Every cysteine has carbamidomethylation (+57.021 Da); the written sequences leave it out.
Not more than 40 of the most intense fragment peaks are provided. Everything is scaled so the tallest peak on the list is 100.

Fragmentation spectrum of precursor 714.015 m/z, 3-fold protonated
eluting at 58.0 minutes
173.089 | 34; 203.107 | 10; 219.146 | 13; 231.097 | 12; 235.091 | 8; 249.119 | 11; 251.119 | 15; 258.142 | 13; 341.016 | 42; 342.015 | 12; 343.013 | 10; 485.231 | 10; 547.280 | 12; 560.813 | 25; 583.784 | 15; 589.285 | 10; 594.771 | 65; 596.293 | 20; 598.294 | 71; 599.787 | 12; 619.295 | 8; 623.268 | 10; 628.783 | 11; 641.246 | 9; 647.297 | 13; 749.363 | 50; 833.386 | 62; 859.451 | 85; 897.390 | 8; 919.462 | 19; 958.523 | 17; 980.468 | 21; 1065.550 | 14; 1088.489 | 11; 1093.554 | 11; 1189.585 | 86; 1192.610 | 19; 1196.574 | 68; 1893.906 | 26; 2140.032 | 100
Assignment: VFFVSDHEGNGQIYSVDVK
P(correct): 0.60
Observed mass: 2139.023 Da
Labelled peaks:
  1893.906 y17
  219.146 a2
  2140.032 precursor

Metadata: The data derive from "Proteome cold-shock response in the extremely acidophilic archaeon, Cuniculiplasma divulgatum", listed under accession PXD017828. Sample origin: Cuniculiplasma divulgatum. Sample conditions: strain: S5 (JCM 30642T); material: cells; medium: modified DSMZ medium 88. Digested with trypsin.